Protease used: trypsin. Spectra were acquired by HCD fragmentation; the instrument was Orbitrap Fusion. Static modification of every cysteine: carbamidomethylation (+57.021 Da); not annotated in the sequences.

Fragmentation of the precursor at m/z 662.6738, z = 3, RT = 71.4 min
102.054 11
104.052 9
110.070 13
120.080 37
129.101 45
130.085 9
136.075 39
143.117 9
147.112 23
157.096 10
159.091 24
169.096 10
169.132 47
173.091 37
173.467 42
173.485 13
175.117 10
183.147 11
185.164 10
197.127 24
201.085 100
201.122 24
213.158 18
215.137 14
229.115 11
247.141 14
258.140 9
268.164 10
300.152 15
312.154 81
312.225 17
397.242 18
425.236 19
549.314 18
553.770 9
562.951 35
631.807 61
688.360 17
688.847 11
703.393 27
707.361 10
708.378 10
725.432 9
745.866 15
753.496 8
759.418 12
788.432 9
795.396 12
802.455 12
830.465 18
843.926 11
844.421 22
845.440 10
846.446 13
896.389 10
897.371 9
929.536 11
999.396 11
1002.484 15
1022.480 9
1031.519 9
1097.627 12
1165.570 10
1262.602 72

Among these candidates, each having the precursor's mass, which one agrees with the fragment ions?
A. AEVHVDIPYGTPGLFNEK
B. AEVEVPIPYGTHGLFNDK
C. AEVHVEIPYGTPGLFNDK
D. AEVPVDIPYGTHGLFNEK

Answer: D (AEVPVDIPYGTHGLFNEK). Count of matched b and y ions: 5 for A, 4 for B, 4 for C and 13 for D.

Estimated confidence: secure, 99%
Interpreted peaks: b2+ (201.085), internal-PVD (312.154), y11+ (1262.602), y11++ (631.807), internal-VP-CO (169.132), y1-H2O+ (129.101), imm Y (136.075), a2+ (173.091), imm F (120.080), y15+++ (562.951), internal-VP (197.127), internal-EV-CO (201.122), y1+ (147.112), y7+ (844.421), internal-EVPV (425.236), y12++ (688.360), y13++ (745.866), b3+ (300.152), y9+ (1002.484), imm H (110.070), y14++ (795.396), imm E (102.054), y15++ (843.926), internal-EV (229.115), y6+ (707.361), y10+ (1165.570), y1-NH3+ (130.085), y2-H2O+ (258.140)